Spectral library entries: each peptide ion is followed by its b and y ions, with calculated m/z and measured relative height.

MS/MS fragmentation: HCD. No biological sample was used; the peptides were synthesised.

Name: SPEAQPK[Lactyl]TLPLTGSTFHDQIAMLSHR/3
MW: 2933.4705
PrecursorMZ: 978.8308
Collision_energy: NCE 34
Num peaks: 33
175.119 36 y1
185.092 62 b2
312.178 11 y2
314.135 100 b3
385.172 69 b4
512.294 40 y4
513.230 41 b5
604.304 12 y10++
643.334 20 y5
714.372 43 y6
771.878 3 y13++
800.388 9 y14++
827.456 17 y7
850.912 16 y15++
907.454 6 y16++
911.447 4 b8
955.514 69 y8
955.981 72 y17++
1012.523 13 y18++
1024.531 4 b9
1063.047 11 y19++
1070.541 48 y9
1163.105 4 y20++
1207.600 40 y10
1211.631 26 y21++
1268.641 8 b23++
1354.668 22 y11
1455.716 12 y12
1542.748 10 y13
1599.770 35 y14
1700.817 18 y15
1813.901 5 y16
1910.954 59 y17

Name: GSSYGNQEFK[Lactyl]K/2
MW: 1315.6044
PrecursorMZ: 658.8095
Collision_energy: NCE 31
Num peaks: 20
145.061 18 b2
147.113 67 y1
232.093 9 b3
347.229 48 y2
376.203 3 y5++
395.156 1 b4
433.224 1 y6++
494.297 24 y3
543.267 10 y8++
586.783 3 y9++
623.340 33 y4
630.299 1 y10++
694.279 1 b7
751.398 14 y5
865.441 30 y6
922.463 100 y7
970.390 1 b9
1085.526 14 y8
1170.506 1 b10
1172.558 5 y9

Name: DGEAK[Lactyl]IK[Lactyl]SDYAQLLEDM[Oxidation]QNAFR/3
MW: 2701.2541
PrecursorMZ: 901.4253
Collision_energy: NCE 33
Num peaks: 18
173.056 6 b2
175.119 100 y1
302.098 8 b3
322.187 11 y2
373.135 10 b4
393.224 8 y3
507.267 7 y4
573.251 25 b5
635.326 7 y5
686.336 14 b6
782.361 11 y6
886.452 6 b7
897.388 18 y7
1026.431 27 y8
1088.511 11 b9
1139.515 27 y9
1252.599 12 y10
1322.611 7 b11

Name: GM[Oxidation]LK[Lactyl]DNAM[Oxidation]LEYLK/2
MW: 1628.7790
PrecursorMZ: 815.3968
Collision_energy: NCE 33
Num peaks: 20
147.113 24 y1
205.064 100 b2
260.197 23 y2
318.148 26 b3
423.260 32 y3
483.207 2 b8++
518.264 6 b4
552.303 19 y4
633.291 2 b5
656.826 5 y10++
665.387 17 y5
812.422 13 y6
818.371 2 b7
883.459 13 y7
997.502 20 y8
1078.491 3 b9
1112.529 65 y9
1207.533 2 b10
1312.645 27 y10
1425.729 13 y11